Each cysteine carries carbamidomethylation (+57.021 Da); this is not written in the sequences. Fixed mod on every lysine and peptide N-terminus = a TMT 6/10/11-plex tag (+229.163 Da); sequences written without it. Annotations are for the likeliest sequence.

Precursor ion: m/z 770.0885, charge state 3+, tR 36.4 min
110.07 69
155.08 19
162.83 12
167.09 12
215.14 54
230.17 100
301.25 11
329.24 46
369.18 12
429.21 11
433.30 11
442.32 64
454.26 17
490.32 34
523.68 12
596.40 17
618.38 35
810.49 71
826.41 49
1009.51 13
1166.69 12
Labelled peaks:
tag ion: 230.17
b6: 810.49
imm(H): 110.07
b2: 442.32
b1: 329.24
y4: 618.38
y3: 490.32
internal PG: 155.08
b4: 596.40
b10: 1166.69
internal PGVD: 369.18
y2: 433.30
a1: 301.25
First choice: VLPGVDVTVGHEEEQGGK, high, 90%
Chemical formula: C95[13C]8H168N24[15N]2O33 | Precursor error: -1.7 ppm | Explained intensity: 74% | Bonds covered: 8 of 17 | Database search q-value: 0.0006 | Protein: Glutamine amidotransferase-like class 1 domain-containing protein 3, mitochondrial (gatd3, F1QCN0) | Location: 180-197 | Organism: Danio rerio | Neutral mass: 2307.244 Da

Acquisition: Organism: Danio rerio. Proteins were proteolysed with trypsin. Measured on Q Exactive.